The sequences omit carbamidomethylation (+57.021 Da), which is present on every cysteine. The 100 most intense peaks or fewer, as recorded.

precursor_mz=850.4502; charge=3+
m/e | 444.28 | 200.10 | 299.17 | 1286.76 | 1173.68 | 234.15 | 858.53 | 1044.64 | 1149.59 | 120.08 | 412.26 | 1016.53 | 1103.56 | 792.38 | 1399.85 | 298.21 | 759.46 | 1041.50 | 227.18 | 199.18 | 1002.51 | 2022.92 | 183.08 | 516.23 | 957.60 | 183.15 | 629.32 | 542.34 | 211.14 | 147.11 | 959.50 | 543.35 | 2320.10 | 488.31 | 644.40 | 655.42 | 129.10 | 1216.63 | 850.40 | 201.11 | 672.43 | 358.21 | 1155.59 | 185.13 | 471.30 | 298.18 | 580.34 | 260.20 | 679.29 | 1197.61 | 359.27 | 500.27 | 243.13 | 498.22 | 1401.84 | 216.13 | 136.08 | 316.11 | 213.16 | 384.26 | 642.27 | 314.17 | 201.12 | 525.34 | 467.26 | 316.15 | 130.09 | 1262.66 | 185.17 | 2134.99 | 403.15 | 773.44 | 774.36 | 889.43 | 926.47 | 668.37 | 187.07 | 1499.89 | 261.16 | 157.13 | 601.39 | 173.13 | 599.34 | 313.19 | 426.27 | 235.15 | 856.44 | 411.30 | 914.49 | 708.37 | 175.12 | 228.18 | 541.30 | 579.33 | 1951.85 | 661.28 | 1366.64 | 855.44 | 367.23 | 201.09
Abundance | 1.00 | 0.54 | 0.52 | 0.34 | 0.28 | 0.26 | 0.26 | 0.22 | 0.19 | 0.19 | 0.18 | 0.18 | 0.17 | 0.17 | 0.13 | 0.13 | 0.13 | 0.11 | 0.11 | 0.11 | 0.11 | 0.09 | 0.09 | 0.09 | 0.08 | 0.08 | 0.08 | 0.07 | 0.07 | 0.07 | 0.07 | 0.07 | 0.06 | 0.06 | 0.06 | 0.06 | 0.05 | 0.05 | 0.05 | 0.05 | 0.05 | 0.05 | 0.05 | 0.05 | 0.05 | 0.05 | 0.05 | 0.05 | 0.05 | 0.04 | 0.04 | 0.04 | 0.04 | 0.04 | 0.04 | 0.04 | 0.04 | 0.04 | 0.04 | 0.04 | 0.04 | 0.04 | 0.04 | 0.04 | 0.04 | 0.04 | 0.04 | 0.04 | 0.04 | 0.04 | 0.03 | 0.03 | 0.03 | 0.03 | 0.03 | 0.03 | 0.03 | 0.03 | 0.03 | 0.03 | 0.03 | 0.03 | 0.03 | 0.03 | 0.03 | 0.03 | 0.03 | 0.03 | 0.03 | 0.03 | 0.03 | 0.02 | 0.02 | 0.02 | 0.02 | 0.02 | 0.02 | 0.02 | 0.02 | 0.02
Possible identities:
- LSDAELYPIFLALSGGEETVPISK (99%)
PTMs: none; Formula: C117H185N25O38; Monoisotopic mass: 2548.3312 Da; Precursor mass error: -1.0 ppm; Bonds covered: 18 of 23; Source protein: Paraflagellar rod component (Tb10.6k15.1510, Q38A81); Protein positions: 587-610; Species: Trypanosoma brucei; Order not fixed by the main ion series: L1-S2, A4-E5, A12-L13, G16-E17, P21-I22
Interpreted peaks: immonium F 120.08; y1-H2O 129.10; y1-NH3 130.09; immonium Y 136.08; y1 147.11; a2 173.13; b2 201.12; y2-H2O 216.13; y2 234.15; y2 isotope 235.15; int TVP 298.18; int LAL 298.21; int AEL 314.17; int DAE 316.11; b3 316.15; int PIF 358.21; int SDAE 403.15; y4-H2O 426.27; y4 444.28; int PIFL 471.30; b5-H2O 498.22; b5 516.23; y5-H2O 525.34; int PIFLA 542.34; y5 543.35; b6 629.32; y6 644.40; int PIFLAL 655.42; y7 773.44; b7-H2O 774.36; b7 792.38; b8 889.43; y9 959.50; b9 1002.51; y10 1016.53; y11 1103.56; b10 1149.59; b11 1262.66

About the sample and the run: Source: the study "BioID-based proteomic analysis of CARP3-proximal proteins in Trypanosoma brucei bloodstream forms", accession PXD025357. Species: Trypanosoma brucei. Protein cleavage by trypsin. Instrument used: Q Exactive. Multiply charged fragments may be listed at their singly charged m/z, since the data were charge-deconvoluted.